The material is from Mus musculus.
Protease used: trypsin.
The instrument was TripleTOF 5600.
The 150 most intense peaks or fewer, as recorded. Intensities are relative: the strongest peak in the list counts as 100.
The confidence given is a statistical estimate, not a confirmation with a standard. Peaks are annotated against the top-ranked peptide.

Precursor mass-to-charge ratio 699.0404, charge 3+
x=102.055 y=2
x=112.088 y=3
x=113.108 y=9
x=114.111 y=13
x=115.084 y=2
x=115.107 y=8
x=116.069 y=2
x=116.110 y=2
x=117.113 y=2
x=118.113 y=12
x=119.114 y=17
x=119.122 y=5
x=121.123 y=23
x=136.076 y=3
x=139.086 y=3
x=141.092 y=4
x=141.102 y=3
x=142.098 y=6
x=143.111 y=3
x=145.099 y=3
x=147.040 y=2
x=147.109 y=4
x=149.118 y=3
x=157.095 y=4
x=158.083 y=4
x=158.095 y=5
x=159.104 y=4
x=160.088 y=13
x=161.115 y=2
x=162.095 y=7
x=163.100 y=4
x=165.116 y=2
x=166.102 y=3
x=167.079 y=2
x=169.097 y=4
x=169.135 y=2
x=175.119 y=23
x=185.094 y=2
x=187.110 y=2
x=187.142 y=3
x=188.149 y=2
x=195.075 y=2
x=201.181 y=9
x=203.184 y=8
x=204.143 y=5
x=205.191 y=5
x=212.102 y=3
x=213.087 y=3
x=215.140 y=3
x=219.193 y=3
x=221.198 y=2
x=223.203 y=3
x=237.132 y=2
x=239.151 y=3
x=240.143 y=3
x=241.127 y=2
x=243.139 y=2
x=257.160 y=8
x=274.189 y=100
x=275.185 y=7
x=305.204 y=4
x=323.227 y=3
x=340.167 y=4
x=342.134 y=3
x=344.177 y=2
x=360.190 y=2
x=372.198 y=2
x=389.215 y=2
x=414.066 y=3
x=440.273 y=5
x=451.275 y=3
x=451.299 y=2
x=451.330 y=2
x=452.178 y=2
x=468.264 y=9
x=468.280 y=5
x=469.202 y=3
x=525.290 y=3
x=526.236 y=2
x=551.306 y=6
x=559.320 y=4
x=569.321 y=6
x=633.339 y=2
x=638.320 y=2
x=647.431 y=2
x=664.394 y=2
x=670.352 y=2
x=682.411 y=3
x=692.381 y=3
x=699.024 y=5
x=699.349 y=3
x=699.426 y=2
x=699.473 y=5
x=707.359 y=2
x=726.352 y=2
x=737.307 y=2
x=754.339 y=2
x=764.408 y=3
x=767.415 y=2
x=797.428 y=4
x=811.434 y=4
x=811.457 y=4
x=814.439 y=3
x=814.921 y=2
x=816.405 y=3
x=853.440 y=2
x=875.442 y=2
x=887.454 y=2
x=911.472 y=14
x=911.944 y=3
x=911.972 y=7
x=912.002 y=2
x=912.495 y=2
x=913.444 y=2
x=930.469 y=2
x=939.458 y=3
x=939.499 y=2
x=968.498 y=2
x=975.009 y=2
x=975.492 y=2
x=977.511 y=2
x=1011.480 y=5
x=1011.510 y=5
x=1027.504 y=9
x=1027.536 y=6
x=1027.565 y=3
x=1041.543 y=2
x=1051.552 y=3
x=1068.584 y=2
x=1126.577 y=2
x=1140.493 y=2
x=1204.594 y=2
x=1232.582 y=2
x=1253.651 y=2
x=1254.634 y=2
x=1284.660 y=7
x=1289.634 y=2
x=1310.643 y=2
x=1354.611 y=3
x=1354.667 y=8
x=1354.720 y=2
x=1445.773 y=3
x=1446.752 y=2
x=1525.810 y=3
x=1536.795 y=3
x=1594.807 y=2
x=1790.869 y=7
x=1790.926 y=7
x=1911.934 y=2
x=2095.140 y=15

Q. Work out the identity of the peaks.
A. 274.189 y2, 175.119 y1, 121.123 reporter ion, 119.114 reporter ion, 911.472 b13^2, 114.111 reporter ion, 118.113 reporter ion, 1027.504 y9, 113.108 reporter ion, 257.160 y2-NH3, 115.107 reporter ion, 1284.660 y11, 911.972 b13^2+i, 551.306 b2-H2O, 569.321 b2, 440.273 a1, 158.095 y1-NH3, 119.122 reporter ion, 468.280 b1, 559.320 y5, 811.457 b4, 797.428 b11^2, 112.088 R-NH3 immonium, 215.140 int. TL, 136.076 Y immonium, 682.411 b3, 469.202 int. PNQE, 212.102 int. PN, 1051.552 b6-NH3, 814.439 y14^2, 816.405 y7, 1536.795 b10, 664.394 b3-H2O, 117.113 reporter ion, 707.359 y12^2, 243.139 y4-NH3^2, 913.444 y8-NH3, 102.055 E immonium, 116.110 reporter ion, 389.215 y3, 930.469 y8, 670.352 y6-H2O, 1068.584 b6

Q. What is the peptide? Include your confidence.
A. [iTRAQ8plex]-YTLETRPNQEGIDVR
Confidence in the match: very high, 99%

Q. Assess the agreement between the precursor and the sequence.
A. Against the calculated m/z of 699.0410, the error is -0.9 ppm.

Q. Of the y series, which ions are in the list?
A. y1, y2, y3, y5, y7, y8, y9, y11, y12 and y14.

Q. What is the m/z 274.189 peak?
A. The peak at m/z 274.189 is assigned to y2, which represents the last 2 residues (VR), charge 1+.

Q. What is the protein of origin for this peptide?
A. Insulin-degrading enzyme (Ide, Q9JHR7), residues 224 to 238.